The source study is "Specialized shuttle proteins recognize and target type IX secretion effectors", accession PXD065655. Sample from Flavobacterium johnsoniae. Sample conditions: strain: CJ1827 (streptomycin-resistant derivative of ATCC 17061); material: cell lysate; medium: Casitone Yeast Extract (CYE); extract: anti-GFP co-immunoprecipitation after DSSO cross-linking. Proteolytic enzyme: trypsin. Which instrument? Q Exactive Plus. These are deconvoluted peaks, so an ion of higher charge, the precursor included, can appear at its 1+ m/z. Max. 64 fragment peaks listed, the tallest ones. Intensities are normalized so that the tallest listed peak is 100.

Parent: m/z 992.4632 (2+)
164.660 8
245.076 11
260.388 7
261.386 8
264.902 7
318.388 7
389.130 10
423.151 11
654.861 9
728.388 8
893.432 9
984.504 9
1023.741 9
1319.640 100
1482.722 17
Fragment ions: 245.076 -> int(DE), 389.130 -> b4, 893.432 -> y7, 1319.640 -> y11, 1482.722 -> y12
Plausible peptides:
1) GSDELYPESITYQQPEK (90%)
Modifications: none; Monoisotopic mass: 1982.9109 Da; Error: +0.5 ppm; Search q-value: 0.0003; Protein: TonB-dependent receptor, plug (Fjoh_4269, A5FBZ7); Location: 457-473; Protein's organism: Flavobacterium johnsoniae; Residues whose order the peaks leave open: G1-E4, P7-I10, T11-K17